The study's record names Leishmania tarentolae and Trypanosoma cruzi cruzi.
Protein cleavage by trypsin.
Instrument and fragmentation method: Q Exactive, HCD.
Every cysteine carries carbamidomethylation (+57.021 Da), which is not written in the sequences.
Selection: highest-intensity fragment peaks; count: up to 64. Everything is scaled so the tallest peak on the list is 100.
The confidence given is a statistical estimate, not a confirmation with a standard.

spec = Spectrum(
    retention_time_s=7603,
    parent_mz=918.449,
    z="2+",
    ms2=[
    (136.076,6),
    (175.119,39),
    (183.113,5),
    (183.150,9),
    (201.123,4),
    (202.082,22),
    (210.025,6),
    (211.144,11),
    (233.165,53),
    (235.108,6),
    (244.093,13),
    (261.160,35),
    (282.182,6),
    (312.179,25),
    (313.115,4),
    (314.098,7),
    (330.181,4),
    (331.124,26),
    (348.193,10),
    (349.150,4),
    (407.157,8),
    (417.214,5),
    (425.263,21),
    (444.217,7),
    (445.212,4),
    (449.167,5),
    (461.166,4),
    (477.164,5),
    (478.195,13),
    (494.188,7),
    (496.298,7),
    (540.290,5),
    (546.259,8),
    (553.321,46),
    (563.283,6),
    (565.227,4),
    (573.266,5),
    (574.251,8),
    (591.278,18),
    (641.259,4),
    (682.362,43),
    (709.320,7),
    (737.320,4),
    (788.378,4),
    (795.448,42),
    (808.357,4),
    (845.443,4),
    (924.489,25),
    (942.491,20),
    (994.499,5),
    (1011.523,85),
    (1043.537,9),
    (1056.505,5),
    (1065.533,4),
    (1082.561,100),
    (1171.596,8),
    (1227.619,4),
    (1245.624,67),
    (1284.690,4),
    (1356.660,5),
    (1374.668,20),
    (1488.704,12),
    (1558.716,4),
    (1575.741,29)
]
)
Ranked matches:
1) LFSNEYASEIEGALHR (secure)
PTMs: none; Formula: C81H122N22O27; Calculated mass: 1834.8850 Da; Share of listed intensity explained: 85%; Backbone bonds with an ion: 14 of 15; Species: Leishmania tarentolae; Observed mass: 1834.883 Da
Peak labels:
ion	m/z
imm Y	136.08
y1	175.12
internal SN	202.08
a2	233.17
internal FS	235.11
internal NE	244.09
b2	261.16
y2	312.18
internal SNE-H2O	313.12
b3-H2O	330.18
internal SNE	331.12
b3	348.19
internal FSN	349.15
internal NEY	407.16
y3	425.26
b4-NH3	445.21
internal FSNE	478.20
internal SNEY	494.19
y4	496.30
y5	553.32
a5	563.28
b5-H2O	573.27
b5-NH3	574.25
b5	591.28
y6	682.36
b6-NH3	737.32
y14^2	788.38
y7	795.45
b7-NH3	808.36
y8	924.49
y9-NH3	994.50
y9	1011.52
y10-NH3	1065.53
y10	1082.56
y11-H2O	1227.62
y11	1245.62
y12-H2O	1356.66
y12	1374.67
y13	1488.70
y14-NH3	1558.72
y14	1575.74
Looks chimeric with: LSVPLLSECAGEVLIQTPPAHHEVR, 3+, precursor 918.15. Ions: b2 201.12, y4 540.29, y7 845.44, y8 942.49, y9 1043.54, y10 1171.60, y11 1284.69